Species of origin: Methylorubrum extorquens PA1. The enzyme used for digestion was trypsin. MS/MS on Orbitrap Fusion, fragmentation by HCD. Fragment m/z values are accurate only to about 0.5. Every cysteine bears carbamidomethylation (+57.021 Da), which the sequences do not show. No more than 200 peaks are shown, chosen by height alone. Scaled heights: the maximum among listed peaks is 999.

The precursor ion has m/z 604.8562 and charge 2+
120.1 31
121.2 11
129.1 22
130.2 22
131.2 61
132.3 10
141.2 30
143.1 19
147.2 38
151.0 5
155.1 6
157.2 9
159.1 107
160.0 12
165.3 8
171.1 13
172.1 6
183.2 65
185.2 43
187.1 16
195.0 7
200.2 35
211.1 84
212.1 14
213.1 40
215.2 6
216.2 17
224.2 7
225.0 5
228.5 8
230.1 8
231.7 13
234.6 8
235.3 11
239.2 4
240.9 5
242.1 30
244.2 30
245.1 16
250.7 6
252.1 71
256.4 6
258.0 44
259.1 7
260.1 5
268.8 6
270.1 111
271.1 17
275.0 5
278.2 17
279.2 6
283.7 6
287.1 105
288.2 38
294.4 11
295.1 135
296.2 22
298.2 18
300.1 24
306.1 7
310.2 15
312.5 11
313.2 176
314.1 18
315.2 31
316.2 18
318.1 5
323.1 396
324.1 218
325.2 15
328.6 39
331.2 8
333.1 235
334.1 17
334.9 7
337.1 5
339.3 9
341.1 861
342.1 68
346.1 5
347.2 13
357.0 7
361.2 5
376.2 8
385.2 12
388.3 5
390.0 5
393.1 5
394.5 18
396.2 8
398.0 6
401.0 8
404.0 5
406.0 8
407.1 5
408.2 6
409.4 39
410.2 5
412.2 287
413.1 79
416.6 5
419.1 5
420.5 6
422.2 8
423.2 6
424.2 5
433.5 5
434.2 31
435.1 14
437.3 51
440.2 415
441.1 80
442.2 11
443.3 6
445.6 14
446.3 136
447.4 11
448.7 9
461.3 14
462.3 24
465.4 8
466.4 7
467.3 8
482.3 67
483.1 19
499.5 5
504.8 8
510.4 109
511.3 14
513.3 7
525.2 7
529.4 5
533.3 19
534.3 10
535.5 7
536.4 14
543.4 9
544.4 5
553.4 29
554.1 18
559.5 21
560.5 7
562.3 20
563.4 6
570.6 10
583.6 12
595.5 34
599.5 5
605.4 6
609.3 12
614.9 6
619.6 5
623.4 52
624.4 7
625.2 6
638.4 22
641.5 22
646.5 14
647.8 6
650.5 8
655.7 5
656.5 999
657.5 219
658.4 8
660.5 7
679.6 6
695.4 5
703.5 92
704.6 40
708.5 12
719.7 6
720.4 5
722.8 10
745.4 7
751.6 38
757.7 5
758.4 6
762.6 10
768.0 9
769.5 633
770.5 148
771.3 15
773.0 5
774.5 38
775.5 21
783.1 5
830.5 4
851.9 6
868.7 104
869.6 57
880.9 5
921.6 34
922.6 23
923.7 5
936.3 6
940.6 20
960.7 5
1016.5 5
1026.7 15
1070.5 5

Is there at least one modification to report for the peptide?
Yes, namely cyclisation to pyroglutamate on the N-terminus.

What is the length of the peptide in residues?
11 residues in total.

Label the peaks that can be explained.
- 656.5: y5
- 341.1: b4
- 769.5: y6
- 440.2: b5
- 323.1: b4-H2O
- 412.2: a5
- 333.1: y2
- 657.5: y5 13C
- 313.2: a4
- 770.5: y6 13C
- 446.3: y3
- 270.1: b3
- 159.1: imm(W)
- 868.7: y7
- 441.1: b5 13C
- 252.1: b3-H2O
- 183.2: b2
- 869.6: y7 13C
- 147.2: y1
- 921.6: y8-H2O
- 315.2: y2-H2O
- 242.1: a3
- 553.4: b6
- 130.2: y1-NH3
- 638.4: y5-H2O
- 129.1: y1-H2O
- 559.5: y4
- 447.4: y3 13C
- 560.5: y4 13C

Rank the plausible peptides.
[Gln->pyro-Glu]-QASAVIPLLWK
Assignment confidence: confident, 99%